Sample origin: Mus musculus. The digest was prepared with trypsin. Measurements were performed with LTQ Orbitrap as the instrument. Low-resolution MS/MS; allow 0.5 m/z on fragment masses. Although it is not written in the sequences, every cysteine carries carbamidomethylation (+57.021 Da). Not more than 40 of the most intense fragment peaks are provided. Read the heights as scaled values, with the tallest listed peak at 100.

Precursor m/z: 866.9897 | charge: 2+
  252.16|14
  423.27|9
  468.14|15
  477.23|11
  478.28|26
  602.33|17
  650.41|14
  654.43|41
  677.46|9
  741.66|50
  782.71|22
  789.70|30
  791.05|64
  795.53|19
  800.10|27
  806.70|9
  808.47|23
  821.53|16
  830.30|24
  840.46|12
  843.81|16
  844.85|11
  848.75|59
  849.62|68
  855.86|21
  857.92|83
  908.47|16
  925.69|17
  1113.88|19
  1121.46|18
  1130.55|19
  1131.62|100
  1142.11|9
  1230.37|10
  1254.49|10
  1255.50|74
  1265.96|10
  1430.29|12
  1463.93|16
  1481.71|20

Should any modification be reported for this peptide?
Yes, record a heavy SILAC label on K5, a heavy SILAC label on K11 and a heavy SILAC label on K15.

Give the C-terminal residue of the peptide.
It is lysine (K).

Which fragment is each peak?
mz,ion
478.28,y4
808.47,y7 +PVK[+6.0201]
1131.62,y10 +PPE
1265.96,y11 +K[+6.0201]
468.14,b4
602.33,b5 +K[+6.0201]
1121.46,b10
1255.50,b11 +K[+6.0201]
791.05,b14^2 +PEV
908.47,b8-NH3
252.16,y2 or b2
741.66,y13^2 or b13^2
1481.71,b13 or y13
857.92,precursor-H2O^2

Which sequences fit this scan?
1. HNSEK[+6.0201]PPEPVK[+6.0201]PEVK[+6.0201] 0.99

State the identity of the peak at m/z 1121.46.
What appears at m/z 1121.46 is b10, namely the first 10 residues (HNSEKPPEPV), charge 1+.

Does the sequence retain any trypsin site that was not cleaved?
No, none.

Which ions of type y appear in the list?
y4, y7, y10 and y11.